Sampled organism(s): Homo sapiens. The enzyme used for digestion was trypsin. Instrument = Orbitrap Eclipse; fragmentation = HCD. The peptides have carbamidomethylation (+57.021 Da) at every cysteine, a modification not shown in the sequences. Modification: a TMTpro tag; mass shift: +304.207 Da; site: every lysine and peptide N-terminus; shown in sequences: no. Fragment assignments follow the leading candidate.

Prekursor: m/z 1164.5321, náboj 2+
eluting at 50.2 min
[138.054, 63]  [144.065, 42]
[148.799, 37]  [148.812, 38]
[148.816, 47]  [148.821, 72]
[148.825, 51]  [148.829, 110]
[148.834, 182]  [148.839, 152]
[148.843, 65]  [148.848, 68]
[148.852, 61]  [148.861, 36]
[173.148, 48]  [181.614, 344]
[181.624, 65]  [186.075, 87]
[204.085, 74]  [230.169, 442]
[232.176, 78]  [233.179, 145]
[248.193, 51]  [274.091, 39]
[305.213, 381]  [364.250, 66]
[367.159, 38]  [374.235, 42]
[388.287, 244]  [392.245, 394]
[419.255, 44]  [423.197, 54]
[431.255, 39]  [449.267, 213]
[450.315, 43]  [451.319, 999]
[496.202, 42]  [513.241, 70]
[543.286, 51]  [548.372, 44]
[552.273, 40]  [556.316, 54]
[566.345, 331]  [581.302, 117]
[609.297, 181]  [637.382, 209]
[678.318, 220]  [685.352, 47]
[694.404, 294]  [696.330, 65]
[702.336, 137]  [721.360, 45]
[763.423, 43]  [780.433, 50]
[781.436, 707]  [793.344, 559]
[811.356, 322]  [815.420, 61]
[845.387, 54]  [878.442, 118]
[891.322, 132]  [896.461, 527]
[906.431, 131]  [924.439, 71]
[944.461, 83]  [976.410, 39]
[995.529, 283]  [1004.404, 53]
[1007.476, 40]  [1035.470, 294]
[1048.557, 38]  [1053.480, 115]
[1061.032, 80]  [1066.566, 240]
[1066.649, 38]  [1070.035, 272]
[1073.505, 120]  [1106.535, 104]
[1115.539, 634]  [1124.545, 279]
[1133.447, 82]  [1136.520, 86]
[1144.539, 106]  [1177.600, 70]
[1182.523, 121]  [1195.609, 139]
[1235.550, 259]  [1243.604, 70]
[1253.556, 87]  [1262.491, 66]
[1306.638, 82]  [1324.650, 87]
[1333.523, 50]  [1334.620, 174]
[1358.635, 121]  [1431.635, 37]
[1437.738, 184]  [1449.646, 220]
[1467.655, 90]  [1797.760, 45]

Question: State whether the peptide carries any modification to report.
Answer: Yes. Modification entry: phosphorylation on S4.

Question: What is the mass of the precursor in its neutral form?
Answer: The calculation (m/z − 1.00728) × 2 returns 2327.050 Da.

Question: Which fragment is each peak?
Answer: 451.319 (y(1)), 566.345 (y(2)), 637.382 (y(3)), 694.404 (y(4)), 781.436 (y(5)), 896.461 (y(6)), 995.529 (y(7)), 1066.566 (y(8)), 1195.609 (y(9)), 1324.650 (y(10)), 1437.738 (y(11)), 392.245 (b(1)), 449.267 (b(2)), 609.297 (b(3)), 891.322 (b(5)), 1004.404 (b(6)), 1133.447 (b(7)), 1262.491 (b(8)), 1333.523 (b(9)), 763.423 (y(5)-18), 1048.557 (y(8)-18), 1177.600 (y(9)-18), 1306.638 (y(10)-18), 431.255 (b(2)-18), 678.318 (b(4)-98), 793.344 (b(5)-98), 906.431 (b(6)-98), 1035.470 (b(7)-98), 1235.550 (b(9)-98), 1334.620 (b(10)-98), 1449.646 (b(11)-98), 364.250 (a(1)), 581.302 (a(3)), 976.410 (a(6)), 1115.539 (precursor-98^2), 305.213 (whole tag)

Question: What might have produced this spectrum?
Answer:
- SGCS(ph)DLEEAVDSGADK - 0.99

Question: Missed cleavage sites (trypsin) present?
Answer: No missed cleavages.

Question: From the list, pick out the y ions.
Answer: y1, y2, y3, y4, y5, y6, y7, y8, y9, y10 and y11.